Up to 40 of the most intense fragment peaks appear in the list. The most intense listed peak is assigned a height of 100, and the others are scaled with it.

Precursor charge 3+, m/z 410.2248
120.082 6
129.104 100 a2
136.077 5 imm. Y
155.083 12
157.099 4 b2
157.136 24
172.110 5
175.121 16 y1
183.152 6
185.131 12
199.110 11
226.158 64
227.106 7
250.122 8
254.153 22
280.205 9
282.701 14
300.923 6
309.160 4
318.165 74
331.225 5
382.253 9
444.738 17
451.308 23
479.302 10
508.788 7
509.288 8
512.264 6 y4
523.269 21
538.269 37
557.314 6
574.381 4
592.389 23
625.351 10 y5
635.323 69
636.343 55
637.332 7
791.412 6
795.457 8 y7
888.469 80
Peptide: GVNYGIIEAHR (99%)
Elemental formula: C54H85N17O16; Calculated mass: 1227.6360 Da; Bonds covered: 5 of 10; Protein: Carbohydrate deacetylase (chbG, A0AAW9JZV3); Residues: 15-25; Species: Carnobacterium maltaromaticum; Neutral mass: 1227.653 Da
Probably mixed in: IPKPGVPESFR/3 at m/z 409.57, with y4 538.269, b6 592.389, y5 635.323, y7 791.412, y8 888.469

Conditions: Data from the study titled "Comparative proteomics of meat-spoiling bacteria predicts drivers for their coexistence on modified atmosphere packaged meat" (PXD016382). Sample conditions: material: bacterial cells; medium: meat simulation medium; time: exponential growth phase. Proteins were digested with trypsin. MS/MS on Q Exactive HF-X, fragmentation by HCD.